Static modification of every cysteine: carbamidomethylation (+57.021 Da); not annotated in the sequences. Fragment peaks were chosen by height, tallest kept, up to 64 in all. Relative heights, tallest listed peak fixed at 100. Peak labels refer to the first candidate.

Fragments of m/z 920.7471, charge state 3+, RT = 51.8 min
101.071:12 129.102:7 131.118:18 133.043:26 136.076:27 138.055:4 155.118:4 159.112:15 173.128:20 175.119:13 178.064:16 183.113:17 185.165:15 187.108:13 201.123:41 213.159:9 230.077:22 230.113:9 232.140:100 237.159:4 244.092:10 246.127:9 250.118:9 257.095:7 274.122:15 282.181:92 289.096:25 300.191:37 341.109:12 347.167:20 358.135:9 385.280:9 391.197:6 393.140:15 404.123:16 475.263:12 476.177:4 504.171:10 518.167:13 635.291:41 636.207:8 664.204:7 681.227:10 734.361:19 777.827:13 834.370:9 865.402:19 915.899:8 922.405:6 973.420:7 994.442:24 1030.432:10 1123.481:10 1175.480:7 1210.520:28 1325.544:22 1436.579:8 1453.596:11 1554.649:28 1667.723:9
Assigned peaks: 175.12 = y1+, 232.14 = y2+, 347.17 = y3+, 475.26 = y4+, 635.29 = y5+, 734.36 = y6+, 865.40 = y7+, 994.44 = y8+, 1123.48 = y9+, 1210.52 = y10+, 1325.54 = y11+, 1453.60 = y12+, 1554.65 = y13+, 777.83 = y13++, 1667.72 = y14+, 834.37 = y14++, 915.90 = y15++, 1030.43 = y17++, 201.12 = b2+, 300.19 = b3+, 1436.58 = y12-NH3+, 183.11 = b2-H2O+, 282.18 = b3-H2O+, 173.13 = a2+, 159.11 = internal-SV-CO, 185.17 = internal-VL-CO, 187.11 = internal-SV, 213.16 = internal-VL, 230.08 = internal-DN, 230.11 = internal-TQ, 244.09 = internal-QD, 246.13 = internal-LC-CO, 274.12 = internal-LC, 289.10 = internal-CQ, 358.14 = internal-QDN, 391.20 = internal-NYL, 393.14 = internal-DNY, 404.12 = internal-CQD, 518.17 = internal-CQDN, 101.07 = immonium Q, 133.04 = immonium C(cam), 136.08 = immonium Y
Proposed peptides: {"LSVLCQDNYLTQDSEEMVCKDGR": "very high, 99%"}
Modified residues: only the fixed ones; Molecular formula: C112H182N32O43S3; Mass error: -0.2 ppm; Bonds covered: 18 of 22; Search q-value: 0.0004; From protein: Complement factor H (Cfh, P06909); Location: 832-854; Observed mass: 2759.219 Da; Order not shown by the fragments: L1-S2, L4-Q6, D7-N8

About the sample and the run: Sampled organism(s): Mus musculus. Sample conditions: strain: CD1; material: plasma; extract: heparin-bound fraction; health: normal pancreas. Proteolysis was carried out with trypsin. These spectra were measured on Q Exactive.